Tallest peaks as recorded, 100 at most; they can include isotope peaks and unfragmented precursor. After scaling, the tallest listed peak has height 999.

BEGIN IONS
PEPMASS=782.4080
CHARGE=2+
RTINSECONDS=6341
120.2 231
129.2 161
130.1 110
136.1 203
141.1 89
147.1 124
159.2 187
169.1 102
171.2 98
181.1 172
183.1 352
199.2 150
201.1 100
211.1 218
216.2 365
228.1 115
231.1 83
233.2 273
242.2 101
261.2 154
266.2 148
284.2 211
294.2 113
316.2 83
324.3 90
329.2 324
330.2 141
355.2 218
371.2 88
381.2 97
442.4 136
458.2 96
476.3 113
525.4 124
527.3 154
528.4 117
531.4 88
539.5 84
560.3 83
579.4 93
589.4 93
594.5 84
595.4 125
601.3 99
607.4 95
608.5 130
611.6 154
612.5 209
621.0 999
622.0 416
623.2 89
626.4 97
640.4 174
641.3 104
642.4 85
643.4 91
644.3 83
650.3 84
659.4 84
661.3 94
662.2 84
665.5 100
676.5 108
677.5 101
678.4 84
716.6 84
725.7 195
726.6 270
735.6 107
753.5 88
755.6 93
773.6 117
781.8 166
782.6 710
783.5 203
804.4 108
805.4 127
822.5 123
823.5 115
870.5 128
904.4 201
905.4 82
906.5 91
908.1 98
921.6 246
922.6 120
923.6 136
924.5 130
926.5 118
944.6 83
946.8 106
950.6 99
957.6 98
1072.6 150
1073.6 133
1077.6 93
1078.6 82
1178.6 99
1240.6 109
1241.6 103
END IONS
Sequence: LPLPASDDDDLKHK
Confidence: 99%
Not ruled out: none close
Mods: none
Molecular formula: C68H110N18O24
Share of listed intensity explained: 24%
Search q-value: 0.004
Precursor neutral mass: 1562.801 Da
Stretches of unproven order: L1-P2, P4-A5, L11-K12
Assigned peaks:
| m/z | ion |
|---|---|
| 129.2 | y_1-H2O |
| 147.1 | y_1 |
| 183.1 | a_2 |
| 211.1 | b_2 |
| 266.2 | y_2-H2O |
| 284.2 | y_2 |
| 324.3 | b_3 |
| 525.4 | y_4 |
| 579.4 | b_6 |
| 621.0 | y_11^2 |
| 640.4 | y_5 |
| 676.5 | b_7-H2O |
| 755.6 | y_6 |
| 773.6 | p-H2O^2 |
| 870.5 | y_7 |
| 906.5 | b_9-H2O |
| 1072.6 | y_9 |
| 1240.6 | y_11 |
| 1241.6 | y_11+i |

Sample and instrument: Digestion of the proteins employed trypsin. Instrument: Orbitrap Fusion; fragmentation: HCD. Expect fragment mass errors of up to 0.5 m/z.